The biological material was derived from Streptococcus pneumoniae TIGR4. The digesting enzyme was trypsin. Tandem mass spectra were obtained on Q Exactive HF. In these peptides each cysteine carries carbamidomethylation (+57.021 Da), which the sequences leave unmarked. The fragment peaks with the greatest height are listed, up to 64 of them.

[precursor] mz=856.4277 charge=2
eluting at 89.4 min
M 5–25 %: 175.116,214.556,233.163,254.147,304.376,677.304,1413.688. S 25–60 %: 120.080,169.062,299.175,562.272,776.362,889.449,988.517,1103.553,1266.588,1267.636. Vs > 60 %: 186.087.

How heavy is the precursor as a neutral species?
A neutral mass of 1710.841 Da follows from (m/z − 1.00728) × 2.

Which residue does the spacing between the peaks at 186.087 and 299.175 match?
The interval measures 113.088 and matches leucine or isoleucine (L/I), residue mass 113.084.

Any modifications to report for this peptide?
No, there is none to report.

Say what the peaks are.
175.12 y1 +R | 562.27 y4 +CLN | 677.30 y5 +D | 776.36 y6 +V | 889.45 y7 +L | 988.52 y8 +V | 1103.55 y9 +D | 1266.59 y10 +Y | 1413.69 y11 +F | 186.09 b2 +AN | 299.18 b3 +L | 169.06 b2-NH3 | 120.08 F immonium

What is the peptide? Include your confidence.
ANLFYDVLVDCLNR
Estimated confidence: 0.99
Other candidates: none in contention